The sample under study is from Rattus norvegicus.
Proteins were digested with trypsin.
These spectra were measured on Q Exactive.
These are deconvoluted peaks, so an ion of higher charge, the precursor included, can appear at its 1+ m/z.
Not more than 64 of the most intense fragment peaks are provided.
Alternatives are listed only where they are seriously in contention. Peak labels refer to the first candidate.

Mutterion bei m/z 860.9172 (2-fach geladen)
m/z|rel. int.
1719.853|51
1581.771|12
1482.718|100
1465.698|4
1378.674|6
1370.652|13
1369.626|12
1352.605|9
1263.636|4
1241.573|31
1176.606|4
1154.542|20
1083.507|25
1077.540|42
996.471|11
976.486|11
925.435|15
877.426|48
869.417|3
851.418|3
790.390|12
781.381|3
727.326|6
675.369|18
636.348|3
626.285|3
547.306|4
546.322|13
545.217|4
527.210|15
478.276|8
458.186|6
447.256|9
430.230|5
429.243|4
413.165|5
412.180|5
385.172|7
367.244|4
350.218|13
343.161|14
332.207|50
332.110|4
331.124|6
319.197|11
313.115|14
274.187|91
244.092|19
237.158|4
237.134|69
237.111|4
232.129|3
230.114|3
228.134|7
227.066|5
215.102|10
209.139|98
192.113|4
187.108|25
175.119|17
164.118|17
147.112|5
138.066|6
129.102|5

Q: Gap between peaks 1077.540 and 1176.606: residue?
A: A gap of 99.066 fits valine (V), residue mass 99.068.

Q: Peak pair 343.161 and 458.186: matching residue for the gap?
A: Delta = 115.025; match: aspartate (D) (residue mass 115.027).

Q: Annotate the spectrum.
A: 129.102 [y_1-H2O], 147.112 [y_1], 187.108 [a_2], 215.102 [b_2], 313.115 [internal-QDS-H2O], 319.197 [y_3], 331.124 [internal-QDS], 332.110 [internal-SN[+0.9840]E], 343.161 [b_3], 429.243 [y_4-H2O], 430.230 [y_4-NH3], 447.256 [y_4], 458.186 [b_4], 527.210 [b_5-H2O], 545.217 [b_5], 546.322 [y_5], 626.285 [b_6-H2O], 675.369 [y_6], 727.326 [b_7-H2O], 790.390 [y_7], 877.426 [y_8], 976.486 [y_9], 1077.540 [y_10], 1176.606 [y_11], 1263.636 [y_12], 1378.674 [y_13]

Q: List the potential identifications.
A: DVQDSVTVSN[+0.9840]EVQTAK (prob. 99%)

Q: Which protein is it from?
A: F-actin-capping protein subunit alpha-1 (Capza1, B2GUZ5), residues 211 to 226 (shared; other genes: 1).

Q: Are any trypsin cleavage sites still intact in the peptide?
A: No, none.